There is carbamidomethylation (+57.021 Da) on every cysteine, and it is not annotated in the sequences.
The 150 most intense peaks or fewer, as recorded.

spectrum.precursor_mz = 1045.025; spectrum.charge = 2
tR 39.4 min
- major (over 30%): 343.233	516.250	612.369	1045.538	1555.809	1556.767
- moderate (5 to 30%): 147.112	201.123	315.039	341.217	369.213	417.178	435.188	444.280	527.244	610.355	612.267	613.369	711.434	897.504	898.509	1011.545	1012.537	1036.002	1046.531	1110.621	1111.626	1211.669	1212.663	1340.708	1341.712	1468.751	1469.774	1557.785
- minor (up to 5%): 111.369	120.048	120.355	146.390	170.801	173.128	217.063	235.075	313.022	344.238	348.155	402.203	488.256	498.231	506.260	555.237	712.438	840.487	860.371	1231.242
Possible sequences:
1) SLM(ox)SVSGAETVNGEVPATPVK (prob. 0.99)
PTMs: oxidation on M3; Chemical formula: C88H149N23O33S; Matched intensity: 67%; Bond coverage: 16 of 20; Protein match: RELT-like protein 1 (RELL1, Q8IUW5); Protein positions: 244-264; Observed mass: 2088.035 Da
Peak annotations: 147.112 y1, 173.128 a2, 201.123 b2, 217.063 int. M(ox)S-H2O, 235.075 int. M(ox)S, 343.233 y3, 344.238 y3 M+1, 348.155 b3, 369.213 int. VPAT, 417.178 b4-H2O, 435.188 b4, 444.280 y4, 516.250 b5-H2O, 612.369 y6, 613.369 y6 M+1, 711.434 y7, 712.438 y7 M+1, 840.487 y8, 860.371 b9-H2O, 897.504 y9, 898.509 y9 M+1, 1011.545 y10, 1036.002 precursor-H2O^2, 1110.621 y11, 1111.626 y11 M+1, 1211.669 y12, 1212.663 y12 M+1, 1340.708 y13, 1341.712 y13 M+1, 1468.751 y15, 1555.809 y16

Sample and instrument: The sample was taken from Homo sapiens. Proteins were cut into peptides with trypsin. Precursor fragmentation: HCD.